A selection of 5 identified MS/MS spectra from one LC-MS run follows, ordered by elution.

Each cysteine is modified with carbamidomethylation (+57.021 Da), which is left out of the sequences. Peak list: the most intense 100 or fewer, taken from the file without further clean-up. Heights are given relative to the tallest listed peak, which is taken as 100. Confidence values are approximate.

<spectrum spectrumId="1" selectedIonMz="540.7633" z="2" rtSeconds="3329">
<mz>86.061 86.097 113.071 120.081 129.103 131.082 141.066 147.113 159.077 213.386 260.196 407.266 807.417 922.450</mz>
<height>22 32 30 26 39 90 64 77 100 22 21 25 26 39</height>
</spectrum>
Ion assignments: 147.11 y1 +K; 260.20 y2 +L; 407.27 y3 +F; 807.42 y7; 922.45 y8 +D; 159.08 b2 +GT; 129.10 y1-H2O; 141.07 b2-H2O; 131.08 a2; 86.10 imm. L/I; 120.08 imm. F
Suggested sequence: GTDGEDVFLK (99%)
Modified residues: none; Share of listed intensity explained: 88%; Precursor neutral mass: 1079.512 Da

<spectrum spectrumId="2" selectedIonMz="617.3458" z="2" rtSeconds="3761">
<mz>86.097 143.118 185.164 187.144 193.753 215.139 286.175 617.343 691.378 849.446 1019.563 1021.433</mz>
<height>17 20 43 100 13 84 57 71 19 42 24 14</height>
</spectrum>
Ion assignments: 691.38 y7; 849.45 y9 +GT; 1019.56 y11 +AV; 215.14 b2 +TL; 286.18 b3 +A; 187.14 a2; 617.34 precursor(2+); 86.10 imm. L/I
Suggested sequence: TLAVGTPASAFAK (90%)
Modified residues: none; Share of listed intensity explained: 82%; Precursor neutral mass: 1232.677 Da

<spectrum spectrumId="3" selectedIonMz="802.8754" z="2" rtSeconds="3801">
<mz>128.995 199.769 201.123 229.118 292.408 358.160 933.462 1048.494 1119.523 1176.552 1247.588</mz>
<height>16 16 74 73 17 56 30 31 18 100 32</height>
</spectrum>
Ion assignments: 933.46 y9; 1048.49 y10 +D; 1119.52 y11 +A; 1176.55 y12 +G; 1247.59 y13 +A; 229.12 b2 +DL; 358.16 b3 +E; 201.12 a2
Suggested sequence: DLEAGADGSEVDITGR (90%)
Modified residues: none; Share of listed intensity explained: 89%; Precursor neutral mass: 1603.736 Da

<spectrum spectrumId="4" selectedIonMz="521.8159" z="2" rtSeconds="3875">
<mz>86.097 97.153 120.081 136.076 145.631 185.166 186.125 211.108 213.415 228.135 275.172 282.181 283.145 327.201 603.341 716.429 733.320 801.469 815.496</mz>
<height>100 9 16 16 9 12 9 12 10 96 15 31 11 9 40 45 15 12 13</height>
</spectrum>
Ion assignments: 275.17 y3 +AGK; 603.34 y6 +TNI; 716.43 y7 +L; 815.50 y8 +V; 228.14 b2 +LN; 327.20 b3 +V; 186.13 y2-H2O; 211.11 b2-NH3; 86.10 imm. L/I
Suggested sequence: LNVLTNIAGK (90%)
Modified residues: none; Share of listed intensity explained: 71%; Precursor neutral mass: 1041.617 Da

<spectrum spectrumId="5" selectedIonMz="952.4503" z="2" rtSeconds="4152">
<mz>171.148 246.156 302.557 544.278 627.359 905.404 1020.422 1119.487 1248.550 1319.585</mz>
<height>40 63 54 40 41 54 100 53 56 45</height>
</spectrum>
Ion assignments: 246.16 y2 +AR; 905.40 y9; 1020.42 y10 +D; 1119.49 y11 +V; 1248.55 y12 +E; 1319.59 y13 +A; 171.15 a2
Suggested sequence: VVSADLAEVDATADADDAR (90%)
Modified residues: none; Share of listed intensity explained: 75%; Precursor neutral mass: 1902.886 Da

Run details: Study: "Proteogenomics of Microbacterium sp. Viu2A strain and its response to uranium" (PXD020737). Origin (species): Microbacterium sp. Proteins separated briefly by SDS-PAGE, excised as polyacrylamide bands, trypsin-digested; peptides analysed by nanoLC-MS/MS on a Q Exactive HF with a 180-min gradient. For digestion, trypsin was used. Instrument: Q Exactive HF.